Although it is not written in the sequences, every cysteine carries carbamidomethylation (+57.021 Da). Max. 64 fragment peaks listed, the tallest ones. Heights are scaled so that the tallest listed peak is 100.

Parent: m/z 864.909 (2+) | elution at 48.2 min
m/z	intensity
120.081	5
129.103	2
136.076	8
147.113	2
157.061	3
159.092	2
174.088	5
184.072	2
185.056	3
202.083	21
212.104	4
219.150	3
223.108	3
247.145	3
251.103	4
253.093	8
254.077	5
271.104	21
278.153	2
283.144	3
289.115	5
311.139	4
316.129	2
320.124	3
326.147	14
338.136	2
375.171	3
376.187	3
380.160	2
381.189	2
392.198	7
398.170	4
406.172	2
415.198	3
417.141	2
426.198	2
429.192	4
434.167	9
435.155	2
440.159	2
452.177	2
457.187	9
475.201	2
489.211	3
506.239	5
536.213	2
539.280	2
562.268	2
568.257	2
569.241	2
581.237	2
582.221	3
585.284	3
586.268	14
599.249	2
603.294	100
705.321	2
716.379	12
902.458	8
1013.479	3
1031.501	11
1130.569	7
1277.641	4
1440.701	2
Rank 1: NSSYFVEWIPNNMK
Probability correct: 0.99
PTMs: none; Elemental formula: C79H113N19O23S; Cleavages seen: 12 of 13; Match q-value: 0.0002
Explained peaks: 603.294 (y5) | 271.104 (b3-H2O) | 202.083 (b2) | 326.147 (PNN internal) | 586.268 (y5-NH3) | 716.379 (y6) | 1031.501 (y8) | 434.167 (b4-H2O) | 457.187 (PNNM internal) | 136.076 (Imm-Y) | 902.458 (y7) | 392.198 (y3) | 1130.569 (y9) | 506.239 (y4) | 120.081 (Imm-F) | 289.115 (b3) | 174.088 (a2) | 1277.641 (y10) | 212.104 (PN internal) | 398.170 (SYF internal) | 311.139 (YF internal) | 251.103 (SY internal) | 219.150 (FV-CO internal) | 283.144 (YF-CO internal) | 185.056 (b2-NH3) | 376.187 (FVE internal) | 223.108 (SY-CO internal) | 415.198 (VEW internal) | 320.124 (SSY-H2O internal) | 247.145 (FV internal) | 489.211 (y4-NH3) | 375.171 (y3-NH3) | 582.221 (b5-NH3) | 159.092 (Imm-W) | 316.129 (EW internal) | 452.177 (b4) | 562.268 (FVEW internal) | 599.249 (b5) | 184.072 (b2-H2O) | 435.155 (b4-NH3) | 278.153 (y2) | 581.237 (b5-H2O) | 380.160 (SYF-H2O internal) | 147.113 (y1) | 129.103 (y1-H2O) | 1440.701 (y11) | 338.136 (SSY internal)

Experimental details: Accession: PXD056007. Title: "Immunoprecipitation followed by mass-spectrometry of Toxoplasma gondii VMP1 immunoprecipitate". Organism(s): Toxoplasma gondii RH. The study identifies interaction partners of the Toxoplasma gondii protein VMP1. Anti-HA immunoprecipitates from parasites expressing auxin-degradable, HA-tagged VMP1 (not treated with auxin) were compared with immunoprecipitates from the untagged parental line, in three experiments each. Conditions of this sample: strain: RH TIR1; material: tachyzoites grown in human foreskin fibroblasts; genotype: VMP1 auxin-inducible degron, HA-tagged; treatment: no auxin (IAA); time: 48 h post-infection; extract: anti-HA immunoprecipitate. Proteins were proteolysed with trypsin. The peptide ions were fragmented by HCD; the mass spectrometer was Q Exactive HF.